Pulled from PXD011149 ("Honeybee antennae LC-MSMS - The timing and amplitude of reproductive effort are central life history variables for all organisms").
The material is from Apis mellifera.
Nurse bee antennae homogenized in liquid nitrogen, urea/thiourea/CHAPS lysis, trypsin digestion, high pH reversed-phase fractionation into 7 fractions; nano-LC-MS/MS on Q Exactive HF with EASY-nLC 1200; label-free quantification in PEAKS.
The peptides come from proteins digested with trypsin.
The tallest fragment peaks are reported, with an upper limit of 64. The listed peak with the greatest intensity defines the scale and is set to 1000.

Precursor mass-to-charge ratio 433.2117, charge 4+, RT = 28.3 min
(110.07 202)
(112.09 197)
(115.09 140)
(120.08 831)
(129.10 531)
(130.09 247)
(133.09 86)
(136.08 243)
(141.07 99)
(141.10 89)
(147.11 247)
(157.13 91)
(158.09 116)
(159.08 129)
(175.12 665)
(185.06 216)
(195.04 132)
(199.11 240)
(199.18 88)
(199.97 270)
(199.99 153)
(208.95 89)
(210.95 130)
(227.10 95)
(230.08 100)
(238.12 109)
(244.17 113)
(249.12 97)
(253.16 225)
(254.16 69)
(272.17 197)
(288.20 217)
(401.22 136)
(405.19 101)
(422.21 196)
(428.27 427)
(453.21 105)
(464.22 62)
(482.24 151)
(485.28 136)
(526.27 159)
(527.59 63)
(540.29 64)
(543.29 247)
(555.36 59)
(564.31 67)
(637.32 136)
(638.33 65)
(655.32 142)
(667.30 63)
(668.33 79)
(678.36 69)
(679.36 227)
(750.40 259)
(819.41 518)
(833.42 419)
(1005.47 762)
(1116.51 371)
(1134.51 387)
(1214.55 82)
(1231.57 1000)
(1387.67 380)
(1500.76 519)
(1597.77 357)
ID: DNLRPEGEFEDRPR
Match probability: 0.90
Also possible: DNLRPEGDFERPER, 0.10
More than one sequence is compatible with the scan.
Modified residues: none | Formula: C72H112N24O26 | Theoretical neutral mass: 1728.8180 Da | Precursor mass error: -0.2 ppm | Explained intensity: 56% | Bond coverage: 10 of 13 | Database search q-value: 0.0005 | Species: Apis mellifera | Neutral mass: 1728.818 Da
Peak identities (top candidate):
| m/z | ion |
|---|---|
| 112.09 | immonium R-NH3 |
| 120.08 | immonium F |
| 158.09 | y1-NH3 |
| 175.12 | y1 |
| 199.11 | internal-PE-CO |
| 227.10 | internal-PE |
| 230.08 | b2 |
| 254.16 | y2-H2O |
| 272.17 | y2 |
| 428.27 | y3 |
| 482.24 | b4-NH3 |
| 526.27 | y4-NH3 |
| 543.29 | y4 |
| 655.32 | y5-NH3 |
| 819.41 | y6 |
| 1005.47 | y8 |
| 1116.51 | y9-H2O |
| 1134.51 | y9 |
| 1214.55 | y10-NH3 |
| 1231.57 | y10 |
| 1387.67 | y11 |
| 1500.76 | y12 |
| 1597.77 | y13-NH3 |